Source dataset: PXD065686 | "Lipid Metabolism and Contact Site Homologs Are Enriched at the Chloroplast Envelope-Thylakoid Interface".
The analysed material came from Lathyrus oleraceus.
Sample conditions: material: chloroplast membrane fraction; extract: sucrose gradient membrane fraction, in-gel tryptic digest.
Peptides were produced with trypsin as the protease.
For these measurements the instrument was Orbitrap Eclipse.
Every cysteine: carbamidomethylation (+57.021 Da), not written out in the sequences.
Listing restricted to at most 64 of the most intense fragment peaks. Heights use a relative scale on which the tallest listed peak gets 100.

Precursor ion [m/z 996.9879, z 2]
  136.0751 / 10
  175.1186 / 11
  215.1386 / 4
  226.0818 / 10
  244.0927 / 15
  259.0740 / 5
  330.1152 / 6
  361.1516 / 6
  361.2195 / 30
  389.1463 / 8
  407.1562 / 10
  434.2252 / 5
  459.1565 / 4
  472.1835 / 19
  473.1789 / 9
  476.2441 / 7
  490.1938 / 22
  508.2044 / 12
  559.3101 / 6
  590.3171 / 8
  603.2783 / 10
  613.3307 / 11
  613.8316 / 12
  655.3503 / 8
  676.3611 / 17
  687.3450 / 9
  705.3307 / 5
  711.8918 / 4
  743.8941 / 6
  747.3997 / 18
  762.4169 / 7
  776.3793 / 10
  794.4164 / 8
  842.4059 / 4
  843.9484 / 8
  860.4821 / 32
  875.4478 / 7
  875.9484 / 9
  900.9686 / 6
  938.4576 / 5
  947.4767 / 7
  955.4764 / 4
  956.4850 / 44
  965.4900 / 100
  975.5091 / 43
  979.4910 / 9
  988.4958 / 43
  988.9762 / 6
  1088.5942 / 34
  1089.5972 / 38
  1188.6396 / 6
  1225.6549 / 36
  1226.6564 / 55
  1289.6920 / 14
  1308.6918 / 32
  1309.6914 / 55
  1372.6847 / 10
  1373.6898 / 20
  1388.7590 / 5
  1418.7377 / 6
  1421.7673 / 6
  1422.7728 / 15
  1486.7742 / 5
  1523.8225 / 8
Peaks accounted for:
m/z 175.1186: y1
m/z 361.2195: y3
m/z 476.2441: y4
m/z 676.3611: y6
m/z 747.3997: y7
m/z 860.4821: y8
m/z 975.5091: y9
m/z 1088.5942: y10
m/z 1225.6549: y11
m/z 613.3307: y11++
m/z 1372.6847: y12
m/z 875.4478: y15++
m/z 244.0927: b2
m/z 407.1562: b3
m/z 508.2044: b4
m/z 1308.6918: y12-CH4SO
m/z 1421.7673: y13-CH4SO
m/z 226.0818: b2-H2O
m/z 389.1463: b3-H2O
m/z 490.1938: b4-H2O
m/z 603.2783: b5-H2O
m/z 136.0751: Y immonium
m/z 613.8316: y11++ isotope
m/z 875.9484: y15++ isotope
m/z 1089.5972: y10 isotope
Likeliest peptide: ENYTIM(+15.99)HLDLASLDSVR
P(correct): 99%
Chemical formula: C85H137N23O30S
Monoisotopic mass: 1991.9622 Da
Explained intensity: 45%
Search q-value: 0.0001
Measured neutral mass: 1991.961 Da